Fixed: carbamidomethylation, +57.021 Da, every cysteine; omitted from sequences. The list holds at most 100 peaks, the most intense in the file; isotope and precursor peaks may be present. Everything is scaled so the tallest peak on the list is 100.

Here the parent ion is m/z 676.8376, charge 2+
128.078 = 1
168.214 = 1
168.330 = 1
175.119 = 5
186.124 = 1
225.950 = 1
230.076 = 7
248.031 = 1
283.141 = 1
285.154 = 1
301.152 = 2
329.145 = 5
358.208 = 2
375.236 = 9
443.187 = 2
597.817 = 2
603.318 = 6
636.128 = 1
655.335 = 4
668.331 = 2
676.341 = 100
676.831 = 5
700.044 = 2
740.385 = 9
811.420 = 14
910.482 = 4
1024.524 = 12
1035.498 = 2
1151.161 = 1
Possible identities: {"[Carbamyl]-DAVNVAHNSINR": 0.85}
Mods: carbamylation on the N-terminus
Calculated mass: 1351.6593 Da
Precursor mass error: +1.0 ppm
Matched intensity: 36%
Bond coverage: 8 of 11
Stretches of unproven order: N8-N11
Ion assignments: 175.119 y(1), 230.076 b(2), 285.154 int AVN, 301.152 a(3), 329.145 b(3), 443.187 b(4), 597.817 y(11)^2+, 603.318 y(5), 676.831 prec^2+, 740.385 y(6), 811.420 y(7), 910.482 y(8), 1024.524 y(9)

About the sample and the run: Species in the dataset: Spodoptera frugiperda and Trichoplusia ni. Experimental condition: strain: High Five; material: cells; extract: tryptic peptides, high pH reversed-phase prefractionated; method: MaxQuant Andromeda peak list, HCD FTMS. Enzyme used for proteolysis: trypsin. Charge deconvolution was applied to those fragments whose charge was readable.